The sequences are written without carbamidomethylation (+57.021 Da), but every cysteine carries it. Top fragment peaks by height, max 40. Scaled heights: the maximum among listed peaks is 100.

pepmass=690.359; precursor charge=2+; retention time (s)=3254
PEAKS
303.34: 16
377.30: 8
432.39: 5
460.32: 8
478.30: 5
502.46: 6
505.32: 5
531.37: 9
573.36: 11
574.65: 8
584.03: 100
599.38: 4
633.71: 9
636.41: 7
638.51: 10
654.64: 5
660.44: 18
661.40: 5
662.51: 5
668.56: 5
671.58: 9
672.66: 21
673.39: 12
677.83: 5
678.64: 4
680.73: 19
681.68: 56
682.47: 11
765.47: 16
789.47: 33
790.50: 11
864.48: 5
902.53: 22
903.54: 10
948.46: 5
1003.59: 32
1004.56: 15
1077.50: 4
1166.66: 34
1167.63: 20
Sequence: NVYTIEEVEKR (confident, 99%)
Mods: none
Elemental formula: C60H98N16O21
Theoretical neutral mass: 1378.7092 Da
Cleavages seen: 9 of 10
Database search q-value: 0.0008
Stretches of unproven order: K10-R11
Peaks accounted for:
303.34  y2
377.30  b3
432.39  y3
460.32  b4-18
478.30  b4
502.46  y8^2
531.37  y4
573.36  b5-18
584.03  y9^2
633.71  y10^2
660.44  y5
661.40  y5 iso1
681.68  parent-18^2
789.47  y6
790.50  y6 iso1
902.53  y7
903.54  y7 iso1
948.46  b8
1003.59  y8
1004.56  y8 iso1
1077.50  b9
1166.66  y9
1167.63  y9 iso1

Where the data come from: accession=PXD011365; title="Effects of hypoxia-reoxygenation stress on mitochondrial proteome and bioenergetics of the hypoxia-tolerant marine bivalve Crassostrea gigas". The sample was taken from Magallana gigas. Recorded for this sample: material: gill mitochondria; extract: phosphoprotein-enriched mitochondrial proteins. Enzyme used for proteolysis: trypsin. Fragmentation type: CID. MS2 resolution: low (0.5 m/z tolerance).